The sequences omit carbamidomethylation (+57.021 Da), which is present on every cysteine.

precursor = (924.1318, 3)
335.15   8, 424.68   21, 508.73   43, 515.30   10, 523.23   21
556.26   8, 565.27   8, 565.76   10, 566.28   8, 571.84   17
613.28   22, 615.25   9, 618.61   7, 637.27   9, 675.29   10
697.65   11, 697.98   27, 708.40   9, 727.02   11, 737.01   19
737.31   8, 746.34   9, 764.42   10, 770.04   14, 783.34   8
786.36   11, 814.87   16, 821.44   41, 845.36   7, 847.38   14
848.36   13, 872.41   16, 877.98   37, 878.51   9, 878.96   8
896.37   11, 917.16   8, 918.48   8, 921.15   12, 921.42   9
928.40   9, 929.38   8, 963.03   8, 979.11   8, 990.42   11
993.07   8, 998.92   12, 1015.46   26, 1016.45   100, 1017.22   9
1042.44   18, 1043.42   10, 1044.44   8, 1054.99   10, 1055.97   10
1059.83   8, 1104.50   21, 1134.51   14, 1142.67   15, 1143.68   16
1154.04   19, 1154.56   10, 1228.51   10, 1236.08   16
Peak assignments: 848.36: y8; 424.68: y8++; 1016.45: y10 +PA; 508.73: y10++; 565.27: y11++ +I; 786.36: y15++; 814.87: y16++ +G; 515.30: b9++; 1142.67: b10 +I; 571.84: b10++; 821.44: b15++; 877.98: b16++ +I; 556.26: y11-H2O++; 565.76: y11++ iso1; 1143.68: b10 iso1
Proposed peptide: RFTANIINVIGPETDIPAPDMN[+0.9840]TGGR, 50%; other, 50%
Precursor neutral mass: 2769.374 Da

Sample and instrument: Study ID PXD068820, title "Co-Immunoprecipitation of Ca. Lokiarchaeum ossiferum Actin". Taxonomy: Candidatus Lokiarchaeum ossiferum. Experimental condition: material: formaldehyde-crosslinked cell lysate; treatment: IgG beads (control); extract: immunoprecipitation, on-bead digest. Digest: trypsin. What were the spectra measured on? timsTOF HT.